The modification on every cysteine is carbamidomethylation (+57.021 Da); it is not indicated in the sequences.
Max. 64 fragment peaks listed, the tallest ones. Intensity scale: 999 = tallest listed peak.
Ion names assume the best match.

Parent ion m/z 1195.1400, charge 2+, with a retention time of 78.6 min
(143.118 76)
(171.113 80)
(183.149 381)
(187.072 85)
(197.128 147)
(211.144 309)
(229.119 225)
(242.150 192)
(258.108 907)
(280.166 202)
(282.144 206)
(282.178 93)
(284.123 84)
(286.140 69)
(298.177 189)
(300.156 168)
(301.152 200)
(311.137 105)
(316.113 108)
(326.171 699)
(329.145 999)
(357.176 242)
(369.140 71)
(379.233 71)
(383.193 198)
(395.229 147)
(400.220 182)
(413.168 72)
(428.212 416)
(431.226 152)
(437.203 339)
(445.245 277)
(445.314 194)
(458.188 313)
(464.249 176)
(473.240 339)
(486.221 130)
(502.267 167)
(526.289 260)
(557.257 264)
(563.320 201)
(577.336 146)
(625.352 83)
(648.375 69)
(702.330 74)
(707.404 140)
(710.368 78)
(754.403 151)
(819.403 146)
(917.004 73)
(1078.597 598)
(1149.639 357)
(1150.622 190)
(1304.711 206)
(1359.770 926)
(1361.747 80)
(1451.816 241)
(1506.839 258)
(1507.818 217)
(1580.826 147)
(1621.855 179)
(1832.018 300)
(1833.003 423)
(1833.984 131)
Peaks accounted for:
282.14: b3
395.23: b4
445.31: y4
464.25: b5-H2O
563.32: b6-H2O
707.40: y6
710.37: b7
1304.71: y13
1451.82: y14
1580.83: y15
Possible peptides:
#1 (ac)-AAPLSVEVEFGGGAELLFDGIKK: 0.90
Mods: acetylation on the N-terminus; Calculated monoisotopic mass: 2388.2577 Da; Precursor error: +3.3 ppm; Bonds covered: 8 of 22; Protein: Ubiquitin-related modifier 1 (URM1, Q9BTM9); Stretches of unproven order: A1-P3, S5-E7, G11-L17, F18-D19, G20-K23

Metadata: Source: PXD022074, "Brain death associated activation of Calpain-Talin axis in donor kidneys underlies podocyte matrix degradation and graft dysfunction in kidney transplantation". This one is from Homo sapiens. Sample details: run type: fraction series; material: kidney cortex biopsy, pooled; fraction: gel slice 23. Protein cleavage by trypsin. The measurements were made on Q Exactive HF.